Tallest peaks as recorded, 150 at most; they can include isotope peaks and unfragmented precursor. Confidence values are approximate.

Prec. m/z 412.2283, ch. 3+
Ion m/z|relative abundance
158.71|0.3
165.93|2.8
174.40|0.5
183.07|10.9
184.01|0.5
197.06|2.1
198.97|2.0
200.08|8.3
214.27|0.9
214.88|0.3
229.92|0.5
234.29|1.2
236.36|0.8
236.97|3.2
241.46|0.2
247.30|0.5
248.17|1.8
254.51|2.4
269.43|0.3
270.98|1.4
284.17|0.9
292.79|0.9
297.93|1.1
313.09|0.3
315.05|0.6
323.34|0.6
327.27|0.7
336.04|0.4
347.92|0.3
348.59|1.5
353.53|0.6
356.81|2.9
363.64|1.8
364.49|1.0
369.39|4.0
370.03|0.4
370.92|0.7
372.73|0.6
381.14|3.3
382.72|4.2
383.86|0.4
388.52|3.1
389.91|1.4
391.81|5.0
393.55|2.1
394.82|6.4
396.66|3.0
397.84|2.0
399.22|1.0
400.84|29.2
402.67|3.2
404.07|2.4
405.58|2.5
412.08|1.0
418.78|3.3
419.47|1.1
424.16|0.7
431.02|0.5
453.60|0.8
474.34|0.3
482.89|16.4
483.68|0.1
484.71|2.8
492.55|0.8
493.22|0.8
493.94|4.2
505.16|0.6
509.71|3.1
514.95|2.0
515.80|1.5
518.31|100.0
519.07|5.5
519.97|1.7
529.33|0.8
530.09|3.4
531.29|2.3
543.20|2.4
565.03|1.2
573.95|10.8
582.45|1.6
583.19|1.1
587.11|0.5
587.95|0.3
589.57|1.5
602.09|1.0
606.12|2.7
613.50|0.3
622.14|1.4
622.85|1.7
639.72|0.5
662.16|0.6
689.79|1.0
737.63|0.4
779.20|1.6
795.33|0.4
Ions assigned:
* 518.31 = y9²⁺
* 482.89 = y8²⁺
* 183.07 = b2-NH3
* 200.08 = b2
* 418.78 = y7²⁺
* 381.14 = b4-H2O
Rank 1: AQAQYIATGRR (0.99)
Elemental formula: C52H87N19O16
Calculated monoisotopic mass: 1233.6578 Da
Matched intensity: 45%
Bond coverage: 3 of 10
Protein: Small ribosomal subunit protein uS9 (rpsI, A0A2T5IHG6)
Protein positions: 2-12
Order taken from the database: A1-Q2, Y5-R11

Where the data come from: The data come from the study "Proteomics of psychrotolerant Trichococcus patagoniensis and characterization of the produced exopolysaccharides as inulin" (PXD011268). Sample from Trichococcus patagoniensis. Sample conditions: strain: DSM 18806T; material: cells; treatment: growth at 30 °C; extract: French press lysate, in-gel tryptic digest; fraction: gel slice d. enzyme=trypsin. MS instrument: LTQ Orbitrap | fragmentation: CID. Fragment masses are of low resolution, good to about 0.5 m/z.